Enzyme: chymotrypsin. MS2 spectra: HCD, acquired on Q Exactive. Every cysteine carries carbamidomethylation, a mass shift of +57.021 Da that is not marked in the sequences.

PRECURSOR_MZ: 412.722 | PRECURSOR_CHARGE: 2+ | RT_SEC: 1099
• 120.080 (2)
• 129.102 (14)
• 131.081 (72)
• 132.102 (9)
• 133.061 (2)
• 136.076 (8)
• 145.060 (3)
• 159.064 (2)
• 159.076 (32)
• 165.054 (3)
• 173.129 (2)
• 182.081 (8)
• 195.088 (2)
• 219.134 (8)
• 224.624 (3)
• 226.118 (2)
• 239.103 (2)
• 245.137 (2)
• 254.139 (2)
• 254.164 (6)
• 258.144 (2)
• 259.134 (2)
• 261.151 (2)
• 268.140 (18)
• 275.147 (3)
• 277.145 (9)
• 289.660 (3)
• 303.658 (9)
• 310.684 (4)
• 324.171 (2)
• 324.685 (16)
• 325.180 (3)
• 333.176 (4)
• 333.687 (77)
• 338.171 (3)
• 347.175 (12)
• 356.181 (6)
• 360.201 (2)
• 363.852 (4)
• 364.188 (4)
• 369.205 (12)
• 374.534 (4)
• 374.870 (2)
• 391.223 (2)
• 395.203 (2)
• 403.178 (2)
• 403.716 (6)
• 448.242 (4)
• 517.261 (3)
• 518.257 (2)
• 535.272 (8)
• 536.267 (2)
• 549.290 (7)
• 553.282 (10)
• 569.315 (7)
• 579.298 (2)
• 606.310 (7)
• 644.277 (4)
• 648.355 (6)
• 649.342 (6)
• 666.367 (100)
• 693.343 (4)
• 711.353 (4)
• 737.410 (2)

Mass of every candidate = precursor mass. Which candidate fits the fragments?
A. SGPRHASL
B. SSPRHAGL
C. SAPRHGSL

SAPRHGSL, option C.

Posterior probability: 99%
Annotation: 131.081 -> a2, 132.102 -> y1, 145.060 -> int. GS, 159.076 -> b2, 195.088 -> int. HG, 219.134 -> y2, 258.144 -> y3-H2O, 275.147 -> b5²⁺, 303.658 -> b6²⁺, 324.685 -> y6-H2O²⁺, 333.687 -> y6²⁺, 338.171 -> b7-H2O²⁺, 347.175 -> b7²⁺, 360.201 -> y7-H2O²⁺, 369.205 -> y7²⁺, 391.223 -> int. PRH, 395.203 -> b4-NH3, 403.716 -> precursor-H2O²⁺, 448.242 -> int. PRHG, 535.272 -> int. PRHGS, 549.290 -> b5, 569.315 -> y5, 606.310 -> b6, 648.355 -> y6-H2O, 649.342 -> y6-NH3, 666.367 -> y6, 693.343 -> b7, 737.410 -> y7